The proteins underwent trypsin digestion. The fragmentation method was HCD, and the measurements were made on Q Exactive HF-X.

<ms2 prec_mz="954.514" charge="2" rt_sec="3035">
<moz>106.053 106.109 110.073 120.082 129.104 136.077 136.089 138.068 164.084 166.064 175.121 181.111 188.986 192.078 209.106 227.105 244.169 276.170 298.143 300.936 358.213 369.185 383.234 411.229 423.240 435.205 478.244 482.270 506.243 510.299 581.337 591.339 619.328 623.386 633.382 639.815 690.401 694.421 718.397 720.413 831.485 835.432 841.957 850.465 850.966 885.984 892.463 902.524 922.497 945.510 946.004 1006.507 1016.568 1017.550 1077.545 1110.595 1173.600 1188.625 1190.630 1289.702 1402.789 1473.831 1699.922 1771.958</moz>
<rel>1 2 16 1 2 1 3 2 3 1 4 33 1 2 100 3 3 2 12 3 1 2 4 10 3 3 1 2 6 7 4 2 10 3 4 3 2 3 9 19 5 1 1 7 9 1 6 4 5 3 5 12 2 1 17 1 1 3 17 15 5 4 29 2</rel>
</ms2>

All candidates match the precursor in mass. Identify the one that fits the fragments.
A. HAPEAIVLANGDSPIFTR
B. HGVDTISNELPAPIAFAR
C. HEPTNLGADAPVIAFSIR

A
In terms of matched b and y ions, the counts are 23 for A, 2 for B and 2 for C.

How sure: near certain, 99%
Fragment ions:
209.106: b2
181.111: a2
1699.922: y16
720.413: y6
1190.630: y11
1077.545: y10
110.073: H immonium
1289.702: y12
298.143: int APE
1006.507: y9
619.328: b6
411.229: int PEAI
718.397: b7
850.966: y16 2+ 13C
850.465: y16 2+
510.299: int PEAIV
892.463: y8
506.243: b5
831.485: b8
946.004: precursor-NH3 2+
1402.789: y13
175.121: y1
633.382: y5
902.524: b9
1473.831: y14
623.386: int PEAIVL
227.105: int PE
1188.625: b12
435.205: b4
423.240: y3
945.510: precursor-H2O 2+
276.170: y2
1016.568: b10
690.401: a7
841.957: y16-NH3 2+
120.082: F immonium
1173.600: y11-NH3
478.244: a5
885.984: y17 2+